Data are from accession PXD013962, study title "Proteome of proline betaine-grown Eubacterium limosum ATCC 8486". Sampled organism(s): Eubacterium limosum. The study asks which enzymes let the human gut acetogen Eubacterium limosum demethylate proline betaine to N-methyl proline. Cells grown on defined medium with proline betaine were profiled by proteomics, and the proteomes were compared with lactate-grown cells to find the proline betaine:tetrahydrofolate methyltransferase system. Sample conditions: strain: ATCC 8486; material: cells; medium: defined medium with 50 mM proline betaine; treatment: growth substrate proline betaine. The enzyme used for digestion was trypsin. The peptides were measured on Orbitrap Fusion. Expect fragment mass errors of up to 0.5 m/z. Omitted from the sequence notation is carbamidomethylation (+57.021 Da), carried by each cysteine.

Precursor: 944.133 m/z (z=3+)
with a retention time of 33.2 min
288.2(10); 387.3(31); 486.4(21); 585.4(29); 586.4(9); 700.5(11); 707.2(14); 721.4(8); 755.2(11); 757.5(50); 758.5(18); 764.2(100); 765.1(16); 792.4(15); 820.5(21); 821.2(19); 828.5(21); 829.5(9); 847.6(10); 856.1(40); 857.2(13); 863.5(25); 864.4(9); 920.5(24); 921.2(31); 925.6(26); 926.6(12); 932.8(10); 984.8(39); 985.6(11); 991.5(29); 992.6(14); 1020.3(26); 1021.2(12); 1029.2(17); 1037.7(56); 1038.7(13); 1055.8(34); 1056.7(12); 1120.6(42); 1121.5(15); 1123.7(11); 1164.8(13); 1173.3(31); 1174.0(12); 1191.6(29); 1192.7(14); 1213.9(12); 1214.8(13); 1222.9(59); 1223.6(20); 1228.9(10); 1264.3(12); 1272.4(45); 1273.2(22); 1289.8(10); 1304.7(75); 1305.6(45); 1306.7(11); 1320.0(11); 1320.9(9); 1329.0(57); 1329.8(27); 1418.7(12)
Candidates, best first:
1) VFESEEAAQEAINNDQINAGDVVVIR	99%
PTMs: none; Cleavages seen: 16 of 25; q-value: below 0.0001; Protein: Dihydroxy-acid dehydratase (ilvD, A0AAC9QY69); Residues: 405-430
Fragment assignments: 288.2 is y2 | 387.3 is y3 | 486.4 is y4 | 585.4 is y5 | 700.5 is y6 | 757.5 is y7 | 828.5 is y8 | 707.2 is y13(2+) | 764.2 is y14(2+) | 820.5 is y15(2+) | 856.1 is y16(2+) | 920.5 is y17(2+) | 984.8 is y18(2+) | 1020.3 is y19(2+) | 721.4 is b6 | 792.4 is b7 | 863.5 is b8 | 991.5 is b9 | 1120.6 is b10 | 1191.6 is b11 | 1304.7 is b12 | 1418.7 is b13 | 1037.7 is b19(2+) | 1123.7 is b21(2+) | 1173.3 is b22(2+) | 1222.9 is b23(2+) | 1272.4 is b24(2+) | 1329.0 is b25(2+) | 925.6 is y9-17 | 1055.8 is y20(2+) or y10 | 586.4 is y5+i | 758.5 is y7+i | 829.5 is y8+i | 864.4 is b8+i | 926.6 is y9-17+i | 992.6 is b9+i | 1121.5 is b10+i | 1192.7 is b11+i | 1305.6 is b12+i